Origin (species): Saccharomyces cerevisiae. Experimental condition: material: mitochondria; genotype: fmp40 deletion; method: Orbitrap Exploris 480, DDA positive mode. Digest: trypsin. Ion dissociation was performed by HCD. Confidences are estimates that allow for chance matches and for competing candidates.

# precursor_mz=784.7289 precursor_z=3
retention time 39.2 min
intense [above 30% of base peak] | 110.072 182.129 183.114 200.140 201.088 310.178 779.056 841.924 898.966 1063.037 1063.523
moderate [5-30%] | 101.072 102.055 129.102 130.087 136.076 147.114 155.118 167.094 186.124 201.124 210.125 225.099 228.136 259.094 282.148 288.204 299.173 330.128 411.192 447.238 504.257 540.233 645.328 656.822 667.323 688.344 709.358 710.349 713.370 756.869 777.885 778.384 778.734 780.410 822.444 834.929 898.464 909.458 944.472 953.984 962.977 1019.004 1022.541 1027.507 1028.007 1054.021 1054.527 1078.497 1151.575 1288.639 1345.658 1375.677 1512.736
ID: QVAEELGIHSHELELYGHYK
Assignment confidence: 99%
Formula: C106H158N28O33 | Theoretical neutral mass: 2351.1546 Da | Share of listed intensity explained: 81% | Bond coverage: 17 of 19 | Protein: C-1-tetrahydrofolate synthase, mitochondrial (MIS1, P09440) | Organism: Saccharomyces cerevisiae | Order not shown by the fragments: Q1-V2, G7-I8
Matched peaks: 101.072 = a1, 102.055 = immonium E, 110.072 = immonium H, 129.102 = y1-H2O, 130.087 = y1-NH3, 136.076 = immonium Y, 147.114 = y1, 200.140 = a2, 201.088 = internal AE, 210.125 = b2-H2O, 225.099 = internal HS, 228.136 = b2, 259.094 = internal EE, 282.148 = b3-NH3, 299.173 = b3, 310.178 = y2, 411.192 = b4-NH3, 447.238 = y3, 504.257 = y4, 540.233 = b5-NH3, 656.822 = b12-H2O 2+, 667.323 = y5, 688.344 = y11 2+, 709.358 = b7-H2O, 713.370 = b13-H2O 2+, 756.869 = y12 2+, 777.885 = b14-H2O 2+, 778.384 = b14-NH3 2+, 778.734 = parent-H2O 3+, 779.056 = parent-NH3 3+, 780.410 = y6, 822.444 = b8-H2O, 834.929 = b15-NH3 2+, 841.924 = y14 2+, 898.464 = y15 2+, 898.966 = y15 2+ iso1, 909.458 = y7, 944.472 = b17-H2O 2+, 953.984 = y16-H2O 2+, 962.977 = y16 2+, 1019.004 = y17-NH3 2+, 1022.541 = y8, 1027.507 = y17 2+, 1028.007 = y17 2+ iso1, 1054.021 = y18-H2O 2+, 1054.527 = y18-H2O 2+ iso1, 1063.037 = y18 2+, 1151.575 = y9, 1288.639 = y10, 1375.677 = y11, 1512.736 = y12